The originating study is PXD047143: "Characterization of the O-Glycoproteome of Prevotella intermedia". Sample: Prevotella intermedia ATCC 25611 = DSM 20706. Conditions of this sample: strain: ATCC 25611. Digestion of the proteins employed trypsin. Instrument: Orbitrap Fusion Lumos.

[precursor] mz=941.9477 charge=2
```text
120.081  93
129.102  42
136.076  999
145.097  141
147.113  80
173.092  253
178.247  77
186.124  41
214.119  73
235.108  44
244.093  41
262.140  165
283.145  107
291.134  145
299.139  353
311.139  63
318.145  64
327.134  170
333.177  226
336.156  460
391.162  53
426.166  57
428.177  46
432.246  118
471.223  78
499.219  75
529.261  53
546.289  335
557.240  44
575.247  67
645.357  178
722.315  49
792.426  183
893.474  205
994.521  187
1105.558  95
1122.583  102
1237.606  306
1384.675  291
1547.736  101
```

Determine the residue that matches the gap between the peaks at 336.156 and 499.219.
The difference is 163.063, which corresponds to tyrosine (Y), residue mass 163.063.

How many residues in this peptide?
The peptide is 16 residues long.

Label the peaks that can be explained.
m/z 147.113: y1
m/z 262.140: y2
m/z 333.177: y3
m/z 432.246: y4
m/z 546.289: y5
m/z 645.357: y6
m/z 792.426: y7
m/z 893.474: y8
m/z 994.521: y9
m/z 1122.583: y10
m/z 1237.606: y11
m/z 1384.675: y12
m/z 1547.736: y13
m/z 173.092: b2
m/z 336.156: b3
m/z 499.219: b4
m/z 129.102: y1-H2O
m/z 529.261: y5-NH3
m/z 1105.558: y10-NH3
m/z 318.145: b3-H2O
m/z 145.097: a2
m/z 471.223: a4
m/z 186.124: VN-CO internal
m/z 214.119: VN internal
m/z 235.108: AY internal
m/z 244.093: DQ internal
m/z 283.145: YF-CO internal
m/z 299.139: YY-CO internal
m/z 311.139: YF internal
m/z 327.134: YY internal
m/z 391.162: FDQ internal
m/z 426.166: YFD internal
m/z 120.081: F immonium
m/z 136.076: Y immonium

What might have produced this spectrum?
TAYYFDQTTFVNVADK 99%

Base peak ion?
The identity of the m/z 136.076 peak is Y immonium: the immonium ion of tyrosine.

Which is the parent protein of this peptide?
GLPGLI family protein (CTI18_11985, A0A2G8I7Y4), residues 88 to 103.

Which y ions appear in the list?
y1, y2, y3, y4, y5, y6, y7, y8, y9, y10, y11, y12 and y13.

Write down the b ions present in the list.
b2, b3 and b4.